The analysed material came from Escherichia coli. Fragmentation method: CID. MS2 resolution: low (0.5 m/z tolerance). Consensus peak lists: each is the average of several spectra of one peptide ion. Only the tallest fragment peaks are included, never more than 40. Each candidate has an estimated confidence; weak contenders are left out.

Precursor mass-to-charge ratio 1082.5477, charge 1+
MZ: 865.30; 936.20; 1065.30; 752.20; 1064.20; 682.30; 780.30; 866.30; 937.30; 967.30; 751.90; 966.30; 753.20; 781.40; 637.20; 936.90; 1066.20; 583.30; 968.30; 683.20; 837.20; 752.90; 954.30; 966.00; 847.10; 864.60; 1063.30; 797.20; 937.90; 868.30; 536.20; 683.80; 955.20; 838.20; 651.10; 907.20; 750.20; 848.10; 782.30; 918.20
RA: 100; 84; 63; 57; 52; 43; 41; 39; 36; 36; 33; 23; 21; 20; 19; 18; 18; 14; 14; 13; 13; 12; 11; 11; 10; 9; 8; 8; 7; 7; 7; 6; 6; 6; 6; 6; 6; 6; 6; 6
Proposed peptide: DVADVHDIAK, confident
PTMs: none
Molecular formula: C46H75N13O17
Monoisotopic mass: 1081.5404 Da
From protein: Flavodoxin 1 (fldA, P61949)
Taxon: Escherichia coli
Stretches of unproven order: V2-D4
Peak annotations: y5 583.30, y6 682.30, y9 967.30, b6 637.20, b7 752.20, b8 865.30, b9 936.20, y7-NH3 780.30, b8-H2O 847.10, a8 837.20, y6 isotope 683.20, y7-NH3 isotope 781.40, b8-H2O isotope 848.10, b8 isotope 866.30, y9 isotope 968.30